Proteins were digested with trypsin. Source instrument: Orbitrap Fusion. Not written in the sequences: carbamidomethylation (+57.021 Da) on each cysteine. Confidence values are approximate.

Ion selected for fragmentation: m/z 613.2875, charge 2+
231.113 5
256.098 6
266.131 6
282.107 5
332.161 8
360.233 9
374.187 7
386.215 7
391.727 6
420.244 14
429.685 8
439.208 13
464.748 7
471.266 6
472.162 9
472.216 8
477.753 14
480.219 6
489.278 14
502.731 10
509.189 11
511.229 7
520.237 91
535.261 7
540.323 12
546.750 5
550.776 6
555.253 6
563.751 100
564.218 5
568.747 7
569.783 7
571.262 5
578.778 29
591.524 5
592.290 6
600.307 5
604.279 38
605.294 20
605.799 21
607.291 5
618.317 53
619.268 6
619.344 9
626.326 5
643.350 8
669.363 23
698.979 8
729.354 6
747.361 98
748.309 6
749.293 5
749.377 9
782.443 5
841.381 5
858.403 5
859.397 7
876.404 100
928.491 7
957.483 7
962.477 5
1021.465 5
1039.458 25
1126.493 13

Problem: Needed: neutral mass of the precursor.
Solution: Evaluating 2 × (m/z − 1.00728) gives 1224.560 Da.

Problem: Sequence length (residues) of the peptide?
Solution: Residue count: 10.

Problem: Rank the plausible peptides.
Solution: VSYEEEEGRK (confidence 0.99)

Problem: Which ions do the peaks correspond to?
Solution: b3-H2O at 332.161, y3 at 360.233, y6^2 at 374.187, y4-H2O at 471.266, internal-EEGR at 472.216, y4 at 489.278, internal-SYEE at 509.189, y8-H2O^2 at 511.229, y8^2 at 520.237, y9^2 at 563.751, y5-H2O at 600.307, parent-H2O^2 at 604.279, y5 at 618.317, y6-H2O at 729.354, y6 at 747.361, y7-H2O at 858.403, y7 at 876.404, y8-H2O at 1021.465, y8 at 1039.458, y9 at 1126.493